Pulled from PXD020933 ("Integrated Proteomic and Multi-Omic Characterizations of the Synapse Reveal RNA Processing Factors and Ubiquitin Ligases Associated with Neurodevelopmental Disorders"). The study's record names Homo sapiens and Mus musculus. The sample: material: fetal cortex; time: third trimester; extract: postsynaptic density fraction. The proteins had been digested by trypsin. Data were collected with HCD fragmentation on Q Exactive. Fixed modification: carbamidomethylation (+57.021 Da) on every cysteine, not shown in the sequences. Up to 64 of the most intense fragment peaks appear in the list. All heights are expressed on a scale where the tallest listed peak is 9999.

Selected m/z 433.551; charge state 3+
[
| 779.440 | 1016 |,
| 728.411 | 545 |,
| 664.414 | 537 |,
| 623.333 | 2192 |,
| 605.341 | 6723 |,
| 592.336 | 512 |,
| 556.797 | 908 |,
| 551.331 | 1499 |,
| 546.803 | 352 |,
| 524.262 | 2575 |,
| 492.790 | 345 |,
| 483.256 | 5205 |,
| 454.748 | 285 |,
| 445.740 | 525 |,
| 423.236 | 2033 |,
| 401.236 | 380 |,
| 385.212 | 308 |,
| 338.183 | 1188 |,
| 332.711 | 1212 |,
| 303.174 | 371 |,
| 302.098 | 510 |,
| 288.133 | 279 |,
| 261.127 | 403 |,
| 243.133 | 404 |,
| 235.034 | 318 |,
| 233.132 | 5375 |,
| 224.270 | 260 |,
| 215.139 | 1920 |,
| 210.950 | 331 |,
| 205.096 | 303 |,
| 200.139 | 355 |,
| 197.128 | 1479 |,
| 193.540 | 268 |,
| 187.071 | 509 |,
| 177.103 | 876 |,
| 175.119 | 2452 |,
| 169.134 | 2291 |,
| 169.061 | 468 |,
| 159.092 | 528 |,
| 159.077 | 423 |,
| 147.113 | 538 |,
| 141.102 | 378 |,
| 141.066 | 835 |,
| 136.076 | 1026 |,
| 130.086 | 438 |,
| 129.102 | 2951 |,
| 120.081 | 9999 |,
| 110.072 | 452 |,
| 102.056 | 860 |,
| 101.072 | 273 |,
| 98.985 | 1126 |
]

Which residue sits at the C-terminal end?
Arginine, written R.

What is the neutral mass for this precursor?
1297.631 Da, obtained as 3 × (m/z − 1.00728).

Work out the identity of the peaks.
175.119	y1
423.236	y3
551.331	y4
664.414	y5
332.711	y5^2+
779.440	y6
454.748	y7^2+
483.256	y8^2+
556.797	y9^2+
187.071	b2
445.740	y7-18^2+
169.061	b2-18
102.056	a1
159.077	a2
177.103	internal GF-28
205.096	internal GF
302.098	internal GED
120.081	imm(F)

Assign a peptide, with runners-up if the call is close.
1. EGFGEDLKTFR [0.99]

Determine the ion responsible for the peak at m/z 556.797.
mz=556.797; ion=y9^2+; description=the last 9 residues (FGEDLKTFR), charge 2+

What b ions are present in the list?
b2.